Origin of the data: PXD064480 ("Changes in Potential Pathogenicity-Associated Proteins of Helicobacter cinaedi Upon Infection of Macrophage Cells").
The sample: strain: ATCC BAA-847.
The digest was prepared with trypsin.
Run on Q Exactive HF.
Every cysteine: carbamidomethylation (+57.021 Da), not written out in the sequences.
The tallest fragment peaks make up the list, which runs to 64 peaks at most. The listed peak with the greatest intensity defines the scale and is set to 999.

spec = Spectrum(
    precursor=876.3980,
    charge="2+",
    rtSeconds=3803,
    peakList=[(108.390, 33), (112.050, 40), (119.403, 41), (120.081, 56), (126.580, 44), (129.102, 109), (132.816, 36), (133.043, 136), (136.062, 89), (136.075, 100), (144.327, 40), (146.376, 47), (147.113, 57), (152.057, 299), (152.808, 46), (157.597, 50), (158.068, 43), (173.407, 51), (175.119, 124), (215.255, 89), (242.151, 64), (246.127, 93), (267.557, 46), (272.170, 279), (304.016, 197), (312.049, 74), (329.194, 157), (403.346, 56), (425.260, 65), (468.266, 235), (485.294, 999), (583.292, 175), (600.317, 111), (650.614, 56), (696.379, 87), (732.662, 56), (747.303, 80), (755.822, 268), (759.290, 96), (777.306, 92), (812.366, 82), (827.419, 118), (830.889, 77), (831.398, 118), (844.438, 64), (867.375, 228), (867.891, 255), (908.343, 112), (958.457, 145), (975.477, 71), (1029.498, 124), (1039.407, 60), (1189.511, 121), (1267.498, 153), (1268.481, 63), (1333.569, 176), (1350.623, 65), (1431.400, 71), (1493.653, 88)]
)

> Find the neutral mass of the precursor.
First m/z − 1.00728, then × 2: 1750.781 Da.

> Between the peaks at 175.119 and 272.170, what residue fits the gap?
Gap of 97.051 observed, consistent with residue mass 97.053 for proline (P).

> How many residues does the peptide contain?
16 residues long.

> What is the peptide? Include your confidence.
AGICGSCAMMIN[+0.9840]GRPR - very high

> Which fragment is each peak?
y1 +R 175.119
y2 +P 272.170
y4 +GR 485.294
y5 +N[+0.9840] 600.317
y7 +MI 844.438
y8 +M 975.477
y12 1350.623
y13^2 +C 755.822
y14^2 +I 812.366
b3 +AGI 242.151
b8 777.306
b9 +M 908.343
b12 +MIN[+0.9840] 1267.498
y4-17 468.266
y5-17 583.292
y6-17 696.379
y7-17 827.419
y8-17 958.457
y9-17 1029.498
y10-17 1189.511
y12-17 1333.569
y13-17^2 747.303
b8-18 759.290
p-18^2 867.375
p-17^2 867.891
imm(C(cam)) 133.043

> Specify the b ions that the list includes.
b3, b8, b9 and b12.

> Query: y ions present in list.
y1, y2, y4, y5, y7, y8, y12, y13 and y14.

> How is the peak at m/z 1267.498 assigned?
You are looking at b12 at m/z 1267.498, which corresponds to the first 12 residues (AGICGSCAMMIN), charge 1+.

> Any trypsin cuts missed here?
No missed cleavages.